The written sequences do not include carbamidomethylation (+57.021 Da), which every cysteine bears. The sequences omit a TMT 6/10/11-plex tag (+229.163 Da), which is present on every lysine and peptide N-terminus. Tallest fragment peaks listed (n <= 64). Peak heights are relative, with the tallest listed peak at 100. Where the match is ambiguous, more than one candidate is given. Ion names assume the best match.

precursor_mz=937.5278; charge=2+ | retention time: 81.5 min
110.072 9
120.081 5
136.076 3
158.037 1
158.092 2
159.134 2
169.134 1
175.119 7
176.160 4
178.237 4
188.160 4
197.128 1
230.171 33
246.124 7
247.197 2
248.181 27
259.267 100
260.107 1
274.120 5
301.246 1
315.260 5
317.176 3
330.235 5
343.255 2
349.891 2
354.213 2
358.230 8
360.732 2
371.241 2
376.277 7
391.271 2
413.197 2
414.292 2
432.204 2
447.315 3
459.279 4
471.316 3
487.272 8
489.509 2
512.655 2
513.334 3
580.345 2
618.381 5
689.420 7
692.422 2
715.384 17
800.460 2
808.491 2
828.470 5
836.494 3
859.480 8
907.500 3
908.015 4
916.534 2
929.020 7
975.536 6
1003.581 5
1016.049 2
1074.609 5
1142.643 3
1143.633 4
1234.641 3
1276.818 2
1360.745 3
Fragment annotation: 175.12 y1, 371.24 y3, 800.46 y6, 580.35 y9^2+, 358.23 b1, 487.27 b2, 715.38 b4, 828.47 b5, 975.54 b6, 1074.61 b7, 1234.64 b8, 158.09 y1-NH3, 354.21 y3-NH3, 1142.64 y9-NH3, 330.24 a1, 459.28 a2, 929.02 prec-NH3^2+, 120.08 imm F, 230.17 tag ion
Sequence: QELDLFVCLRPVR
Confidence: 99%
Modified residues: only the fixed ones | Calculated monoisotopic mass: 1873.0447 Da | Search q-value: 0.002 | Protein match: Isocitrate dehydrogenase [NADP] (icd, P39126) | Position in protein: 111-123 | Order taken from the database: L3-D4, L9-R10, P11-V12

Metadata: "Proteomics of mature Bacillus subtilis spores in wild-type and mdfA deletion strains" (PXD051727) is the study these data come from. Species: Bacillus subtilis PY79. Experimental condition: strain: PY79; material: mature spores; extract: high pH reversed-phase peptide fraction; fraction: 7. enzyme=trypsin. MS instrument: Orbitrap Fusion.